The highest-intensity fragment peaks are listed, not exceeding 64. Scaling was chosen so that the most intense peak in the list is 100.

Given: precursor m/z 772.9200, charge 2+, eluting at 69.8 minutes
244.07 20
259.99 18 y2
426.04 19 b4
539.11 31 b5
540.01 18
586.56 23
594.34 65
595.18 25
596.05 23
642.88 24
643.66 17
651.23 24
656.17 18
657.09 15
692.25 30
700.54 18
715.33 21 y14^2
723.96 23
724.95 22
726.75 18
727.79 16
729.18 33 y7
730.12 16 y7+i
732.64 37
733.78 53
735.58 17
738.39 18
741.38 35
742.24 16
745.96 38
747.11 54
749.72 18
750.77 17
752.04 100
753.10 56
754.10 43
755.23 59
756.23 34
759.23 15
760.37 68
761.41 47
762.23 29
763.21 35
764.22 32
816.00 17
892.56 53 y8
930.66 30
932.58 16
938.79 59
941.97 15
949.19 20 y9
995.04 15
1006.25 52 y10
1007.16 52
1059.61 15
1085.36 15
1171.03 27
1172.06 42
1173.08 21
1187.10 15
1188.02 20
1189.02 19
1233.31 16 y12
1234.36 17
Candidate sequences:
- DPVNLGGYGVELALK - fairly confident
Modified residues: none | Molecular formula: C70H113N17O22 | Monoisotopic mass: 1543.8246 Da | Precursor mass error: +0.5 ppm | Bond coverage: 8 of 14 | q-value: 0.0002 | Measured neutral mass: 1543.825 Da | Order not fixed by the main ion series: P2-V3, G9-A13, L14-K15

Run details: The sample was digested using trypsin. Fragment ions were generated by CID. Fragment tolerance: 0.5 m/z.